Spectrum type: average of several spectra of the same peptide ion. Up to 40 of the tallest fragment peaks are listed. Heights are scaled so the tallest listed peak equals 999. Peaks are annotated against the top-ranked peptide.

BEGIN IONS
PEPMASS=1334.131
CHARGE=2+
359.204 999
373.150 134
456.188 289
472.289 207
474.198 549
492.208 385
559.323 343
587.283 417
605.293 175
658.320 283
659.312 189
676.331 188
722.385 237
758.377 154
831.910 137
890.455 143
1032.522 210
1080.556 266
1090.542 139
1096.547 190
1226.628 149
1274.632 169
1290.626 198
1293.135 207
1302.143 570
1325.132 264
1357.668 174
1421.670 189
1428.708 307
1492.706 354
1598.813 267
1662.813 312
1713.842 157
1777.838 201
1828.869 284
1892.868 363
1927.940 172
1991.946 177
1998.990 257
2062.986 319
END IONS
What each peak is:
- 359.204: y3
- 373.150: b3-18
- 472.289: y4
- 474.198: b4-18
- 492.208: b4
- 559.323: y5
- 587.283: b5-18
- 605.293: b5
- 658.320: b6-18
- 676.331: b6
- 722.385: y6
- 758.377: b7-17
- 831.910: y16^2+
- 1096.547: y10
- 1226.628: y12-64
- 1290.626: y12
- 1302.143: parent-64^2+
- 1325.132: parent-18^2+
- 1357.668: y13-64
- 1421.670: y13
- 1428.708: y14-64
- 1492.706: y14
- 1598.813: y16-64
- 1662.813: y16
- 1713.842: y17-64
- 1777.838: y17
- 1828.869: y18-64
- 1892.868: y18
- 1927.940: y19-64
- 1991.946: y19
- 1998.990: y20-64
- 2062.986: y20
ID: EFNTIAVDDGIAMGHGGM[Oxidation]LYSLPSR [favoured]; EFNTIAVDDGIAM[Oxidation]GHGGMLYSLPSR [outside chance]

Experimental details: The sample was prepared from Escherichia coli. The spectra were recorded with HCD fragmentation.